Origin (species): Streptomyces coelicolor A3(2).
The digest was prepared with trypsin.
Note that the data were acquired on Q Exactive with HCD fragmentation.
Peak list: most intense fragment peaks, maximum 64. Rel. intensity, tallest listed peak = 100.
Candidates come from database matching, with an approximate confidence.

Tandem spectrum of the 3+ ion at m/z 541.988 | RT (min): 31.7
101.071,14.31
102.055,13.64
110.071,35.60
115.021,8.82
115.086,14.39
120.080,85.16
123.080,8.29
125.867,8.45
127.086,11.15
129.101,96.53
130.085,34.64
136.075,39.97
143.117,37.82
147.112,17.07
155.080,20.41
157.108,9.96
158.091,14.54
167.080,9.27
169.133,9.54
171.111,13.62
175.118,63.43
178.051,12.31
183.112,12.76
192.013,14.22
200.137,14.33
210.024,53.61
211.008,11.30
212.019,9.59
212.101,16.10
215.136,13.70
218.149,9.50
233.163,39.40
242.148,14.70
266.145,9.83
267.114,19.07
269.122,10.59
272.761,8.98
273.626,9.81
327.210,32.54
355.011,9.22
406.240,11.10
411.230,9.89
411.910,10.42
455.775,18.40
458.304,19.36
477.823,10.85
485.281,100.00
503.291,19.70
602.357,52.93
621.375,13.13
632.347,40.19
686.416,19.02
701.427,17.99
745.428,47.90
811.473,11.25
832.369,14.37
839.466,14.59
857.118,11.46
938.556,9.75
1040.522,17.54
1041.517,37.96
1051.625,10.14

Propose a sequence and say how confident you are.
GLRKPSAEVLQQVAK (99%)

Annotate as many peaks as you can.
147.112: y1
218.149: y2
686.416: y6
171.111: b2
327.210: b3
839.466: b8
1051.625: b10
129.101: y1-H2O
130.085: y1-NH3
200.137: y2-H2O
621.375: b6-H2O
411.230: b8-H2O++
143.117: a2
811.473: a8
101.071: imm Q
102.055: imm E